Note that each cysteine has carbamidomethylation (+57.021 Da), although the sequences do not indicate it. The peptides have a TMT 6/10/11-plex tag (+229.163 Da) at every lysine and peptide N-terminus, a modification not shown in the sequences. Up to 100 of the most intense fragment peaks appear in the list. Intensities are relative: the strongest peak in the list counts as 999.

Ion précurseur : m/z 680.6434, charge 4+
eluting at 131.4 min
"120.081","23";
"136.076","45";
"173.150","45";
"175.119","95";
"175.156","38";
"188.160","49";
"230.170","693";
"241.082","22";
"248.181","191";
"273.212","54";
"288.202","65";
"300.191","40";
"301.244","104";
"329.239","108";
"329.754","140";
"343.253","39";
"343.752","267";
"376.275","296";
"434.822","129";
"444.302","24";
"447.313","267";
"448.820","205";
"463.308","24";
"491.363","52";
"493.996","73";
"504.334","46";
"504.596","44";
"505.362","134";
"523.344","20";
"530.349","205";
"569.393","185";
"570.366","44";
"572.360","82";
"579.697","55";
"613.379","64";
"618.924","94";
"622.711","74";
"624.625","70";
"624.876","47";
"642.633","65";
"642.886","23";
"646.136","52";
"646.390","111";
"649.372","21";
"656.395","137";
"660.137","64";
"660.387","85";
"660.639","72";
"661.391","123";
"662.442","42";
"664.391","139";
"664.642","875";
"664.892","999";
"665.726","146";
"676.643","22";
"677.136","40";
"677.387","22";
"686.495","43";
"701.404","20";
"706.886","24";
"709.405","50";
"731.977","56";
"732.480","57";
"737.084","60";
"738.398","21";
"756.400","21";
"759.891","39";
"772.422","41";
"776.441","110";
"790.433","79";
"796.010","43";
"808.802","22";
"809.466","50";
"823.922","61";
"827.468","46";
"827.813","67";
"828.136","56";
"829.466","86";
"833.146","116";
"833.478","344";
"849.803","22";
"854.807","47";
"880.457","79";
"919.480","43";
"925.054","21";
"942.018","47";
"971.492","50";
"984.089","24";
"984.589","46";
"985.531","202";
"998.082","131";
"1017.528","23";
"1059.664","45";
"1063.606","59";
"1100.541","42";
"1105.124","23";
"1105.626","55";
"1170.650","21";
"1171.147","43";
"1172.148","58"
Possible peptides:
* VKPLLQVSRQEEEMM(ox)AK (confidence 0.80)
* VKPLLQVSRQEEEM(ox)MAK (confidence 0.15)
From protein: Myosin-9 (MYH9, P35579) | Residues: 834-850 | Species: Homo sapiens
Annotated peaks for the leading candidate: 376.275 y1; 447.313 y2; 1017.528 y15²⁺; 329.239 b1; 686.495 b2; 343.752 b2²⁺; 448.820 b4²⁺; 505.362 b5²⁺; 569.393 b6²⁺; 618.924 b7²⁺; 662.442 b8²⁺; 493.996 b9³⁺; 579.697 b11³⁺; 622.711 b12³⁺; 998.082 b13²⁺; 665.726 b13³⁺; 1063.606 b14²⁺; 709.405 b14³⁺; 530.349 y3-CH4SO; 661.391 y4-CH4SO; 790.433 y5-CH4SO; 919.480 y6-CH4SO; 985.531 y15-CH4SO²⁺; 731.977 b9-NH3²⁺; 796.010 b10-NH3²⁺; 925.054 b12-NH3²⁺; 301.244 a1; 664.642 p-CH4SO⁴⁺; 230.170 intact tag; 664.892 p-CH4SO⁴⁺ M+1; 732.480 b9-NH3²⁺ M+1

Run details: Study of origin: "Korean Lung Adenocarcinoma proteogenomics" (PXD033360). Species: Homo sapiens. The sample: material: lung tissue; clinical group: never-smoker lung adenocarcinoma without EGFR or ALK alteration; extract: tryptic peptides, high-pH reversed-phase fraction, global proteome; fraction: 20. The proteins had been digested by trypsin. The instrument in this experiment was Q Exactive; ions were fragmented by HCD.